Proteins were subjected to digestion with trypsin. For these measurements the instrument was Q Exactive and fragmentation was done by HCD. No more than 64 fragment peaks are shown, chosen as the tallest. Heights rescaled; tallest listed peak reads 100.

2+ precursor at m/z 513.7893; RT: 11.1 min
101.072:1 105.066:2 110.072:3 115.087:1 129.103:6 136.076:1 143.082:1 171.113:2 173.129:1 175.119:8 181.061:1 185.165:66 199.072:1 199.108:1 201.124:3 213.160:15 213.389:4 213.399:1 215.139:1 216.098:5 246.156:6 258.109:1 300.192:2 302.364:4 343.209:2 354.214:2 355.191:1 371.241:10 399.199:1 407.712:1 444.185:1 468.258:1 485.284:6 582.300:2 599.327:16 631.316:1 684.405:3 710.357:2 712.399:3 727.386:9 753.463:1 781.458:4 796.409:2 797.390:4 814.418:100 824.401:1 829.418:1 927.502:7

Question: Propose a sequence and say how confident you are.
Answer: VISQNNPVR
Conf.: 0.99
Lower-ranked matches: none

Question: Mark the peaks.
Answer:
814.418 y7+
185.165 a2+
599.327 y5+
213.160 b2+
371.241 y3+
727.386 y6+
175.119 y1+
927.502 y8+
485.284 y4+
216.098 int. SQ
797.390 y7-NH3+
201.124 int. IS
300.192 b3+
354.214 y3-NH3+
710.357 y6-NH3+
582.300 y5-NH3+
796.409 y7-H2O+
407.712 y7++
399.199 y7-NH3++
468.258 y4-NH3+
173.129 int. IS-CO
444.185 int. SQNN
101.072 immonium Q

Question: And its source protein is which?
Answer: NADH-quinone oxidoreductase subunit J (O6C86_04675, A0AAP3HCY4), residues 24 to 32 (shared; other genes: 5).

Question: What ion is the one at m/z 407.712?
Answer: The ion at m/z 407.712 is y7++, corresponding to the last 7 residues (SQNNPVR), charge 2+.

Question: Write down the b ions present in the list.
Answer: b2 and b3.